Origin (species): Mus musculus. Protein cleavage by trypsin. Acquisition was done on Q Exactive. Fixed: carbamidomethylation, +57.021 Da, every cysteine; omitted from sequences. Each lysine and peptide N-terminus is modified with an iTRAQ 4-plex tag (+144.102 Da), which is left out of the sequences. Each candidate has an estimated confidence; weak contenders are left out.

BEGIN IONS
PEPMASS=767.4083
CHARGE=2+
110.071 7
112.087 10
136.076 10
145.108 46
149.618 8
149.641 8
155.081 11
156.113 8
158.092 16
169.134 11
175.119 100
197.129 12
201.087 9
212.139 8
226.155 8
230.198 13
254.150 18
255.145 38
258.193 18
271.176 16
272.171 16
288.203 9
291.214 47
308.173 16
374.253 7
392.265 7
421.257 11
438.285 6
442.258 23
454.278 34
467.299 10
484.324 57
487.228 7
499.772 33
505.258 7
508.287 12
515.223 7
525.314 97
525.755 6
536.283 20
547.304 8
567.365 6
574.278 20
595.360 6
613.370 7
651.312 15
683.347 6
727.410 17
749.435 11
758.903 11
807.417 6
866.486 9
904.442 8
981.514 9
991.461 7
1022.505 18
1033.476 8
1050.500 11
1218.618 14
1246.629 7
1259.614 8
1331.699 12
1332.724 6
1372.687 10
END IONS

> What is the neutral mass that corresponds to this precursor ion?
Using (m/z − 1.00728) × 2, the mass is 1532.802 Da.

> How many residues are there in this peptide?
11 residues long.

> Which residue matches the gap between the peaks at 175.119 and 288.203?
The distance between the peaks is 113.084, which fits the residue mass of leucine or isoleucine (L/I), 113.084.

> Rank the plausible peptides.
LYDDRNEPVLR (prob. 99%)

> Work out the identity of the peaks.
175.119 is y1, 288.203 is y2, 484.324 is y4, 613.370 is y5, 727.410 is y6, 442.258 is y7(2+), 499.772 is y8(2+), 258.193 is b1, 421.257 is b2, 536.283 is b3, 651.312 is b4, 807.417 is b5, 1050.500 is b7, 525.755 is b7(2+), 574.278 is b8(2+), 1246.629 is b9, 158.092 is y1-NH3, 271.176 is y2-NH3, 467.299 is y4-NH3, 595.360 is y5-H2O, 866.486 is y7-NH3, 981.514 is y8-NH3, 1259.614 is y10-NH3, 1033.476 is b7-NH3, 230.198 is a1, 508.287 is a3, 1022.505 is a7, 1218.618 is a9, 758.903 is prec-NH3(2+), 169.134 is internal PV-CO, 197.129 is internal PV, 515.223 is internal DRNE, 112.087 is immonium R-NH3, 136.076 is immonium Y, 145.108 is whole tag

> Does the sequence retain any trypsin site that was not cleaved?
1, located after R5.